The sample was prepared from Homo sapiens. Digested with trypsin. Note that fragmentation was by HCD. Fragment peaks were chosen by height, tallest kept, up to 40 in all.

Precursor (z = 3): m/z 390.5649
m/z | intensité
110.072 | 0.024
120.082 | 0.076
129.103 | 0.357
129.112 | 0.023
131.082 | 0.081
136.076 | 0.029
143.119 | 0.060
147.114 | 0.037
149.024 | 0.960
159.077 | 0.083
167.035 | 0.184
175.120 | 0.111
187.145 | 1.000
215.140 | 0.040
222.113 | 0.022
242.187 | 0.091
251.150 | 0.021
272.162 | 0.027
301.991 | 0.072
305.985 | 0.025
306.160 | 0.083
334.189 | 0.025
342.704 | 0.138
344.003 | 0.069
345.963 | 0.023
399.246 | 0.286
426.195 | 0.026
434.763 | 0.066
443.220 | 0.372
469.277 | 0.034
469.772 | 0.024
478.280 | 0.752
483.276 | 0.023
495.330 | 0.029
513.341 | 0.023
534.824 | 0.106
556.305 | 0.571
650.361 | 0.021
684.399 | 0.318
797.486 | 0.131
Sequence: TLSALKIHMR
Confidence in the match: 99%
Elemental formula: C51H92N16O13S; Bonds covered: 9 of 9; Taxon: Homo sapiens; Observed mass: 1168.673 Da
What each peak is:
a2 187.145
y8²⁺ 478.280
y4 556.305
y3 443.220
y5 684.399
y6²⁺ 399.246
y5²⁺ 342.704
y6 797.486
y1 175.120
y9²⁺ 534.824
internal-LK 242.187
y2 306.160
internal-SA 159.077
internal-SA-CO 131.082
y7²⁺ 434.763
b2 215.140
y8-H2O²⁺ 469.277
internal-LSA 272.162
y3-NH3 426.195
y5-NH3²⁺ 334.189
y8-NH3²⁺ 469.772
imm. H 110.072
y3²⁺ 222.113
internal-IH 251.150